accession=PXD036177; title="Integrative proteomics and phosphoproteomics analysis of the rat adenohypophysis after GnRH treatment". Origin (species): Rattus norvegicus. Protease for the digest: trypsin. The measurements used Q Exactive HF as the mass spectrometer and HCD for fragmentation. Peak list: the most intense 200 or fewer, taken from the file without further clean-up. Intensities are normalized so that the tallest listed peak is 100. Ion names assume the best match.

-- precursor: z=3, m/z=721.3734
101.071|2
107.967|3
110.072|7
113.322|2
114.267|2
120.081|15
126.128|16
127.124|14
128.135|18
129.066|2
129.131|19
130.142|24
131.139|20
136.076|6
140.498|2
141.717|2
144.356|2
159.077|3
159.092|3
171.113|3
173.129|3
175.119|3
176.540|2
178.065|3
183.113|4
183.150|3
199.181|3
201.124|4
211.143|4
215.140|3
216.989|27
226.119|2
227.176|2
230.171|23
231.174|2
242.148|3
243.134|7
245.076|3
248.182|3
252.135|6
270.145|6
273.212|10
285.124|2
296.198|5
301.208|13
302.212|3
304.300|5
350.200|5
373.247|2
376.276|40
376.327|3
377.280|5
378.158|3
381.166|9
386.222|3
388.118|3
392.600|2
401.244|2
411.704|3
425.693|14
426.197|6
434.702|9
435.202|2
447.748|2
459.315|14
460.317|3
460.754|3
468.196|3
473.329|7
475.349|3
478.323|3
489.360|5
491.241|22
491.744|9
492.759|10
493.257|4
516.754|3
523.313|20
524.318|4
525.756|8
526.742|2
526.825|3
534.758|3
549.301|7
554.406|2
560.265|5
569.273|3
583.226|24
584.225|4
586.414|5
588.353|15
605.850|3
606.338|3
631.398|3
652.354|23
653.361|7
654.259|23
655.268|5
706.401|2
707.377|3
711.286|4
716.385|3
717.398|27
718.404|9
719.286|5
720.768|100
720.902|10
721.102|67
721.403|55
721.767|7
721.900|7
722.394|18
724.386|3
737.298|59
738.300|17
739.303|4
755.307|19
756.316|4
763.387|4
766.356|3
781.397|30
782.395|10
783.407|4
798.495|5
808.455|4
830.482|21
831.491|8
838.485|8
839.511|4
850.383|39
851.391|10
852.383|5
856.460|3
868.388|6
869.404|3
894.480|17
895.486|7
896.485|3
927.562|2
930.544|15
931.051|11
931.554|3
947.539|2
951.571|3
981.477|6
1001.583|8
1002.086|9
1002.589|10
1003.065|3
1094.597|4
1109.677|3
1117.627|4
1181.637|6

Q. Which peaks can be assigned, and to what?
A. {"376.28": "y1 +K[TMT6plex]", "523.31": "y2 +M[Oxidation]", "652.35": "y3 +E", "781.40": "y4 +E", "894.48": "y5 +L", "447.75": "y5^2", "1094.60": "y7 +SL", "1181.64": "y8 +S", "381.17": "b1 +[TMT6plex]-C[Trioxidation]", "468.20": "b2 +S", "583.23": "b3 +D", "654.26": "b4 +A", "755.31": "b5 +T", "868.39": "b6 +L", "981.48": "b7 +L", "459.32": "y2-64", "588.35": "y3-64", "717.40": "y4-64", "763.39": "y4-18", "830.48": "y5-64", "1117.63": "y8-64", "737.30": "b5-18", "850.38": "b6-18", "173.13": "int(LS-28)", "183.11": "int(LS-18)", "199.18": "int(LL-28)", "201.12": "int(LS)", "215.14": "int(TL)", "227.18": "int(LL)", "243.13": "int(LE)", "230.17": "whole tag", "126.13": "reporter", "127.12": "reporter", "128.14": "reporter", "129.13": "reporter", "130.14": "reporter", "131.14": "reporter", "231.17": "whole tag M+1", "377.28": "y1 M+1", "460.32": "y2-64 M+1", "524.32": "y2 M+1", "584.23": "b3 M+1", "653.36": "y3 M+1", "655.27": "b4 M+1", "718.40": "y4-64 M+1", "738.30": "b5-18 M+1", "739.30": "b5-18 M+2", "756.32": "b5 M+1", "782.40": "y4 M+1", "831.49": "y5-64 M+1", "851.39": "b6-18 M+1", "895.49": "y5 M+1", "896.49": "y5 M+2"}

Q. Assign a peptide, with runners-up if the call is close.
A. [TMT6plex]-C[Trioxidation]SDATLLSSLLEEM[Oxidation]K[TMT6plex]
P(correct): 0.90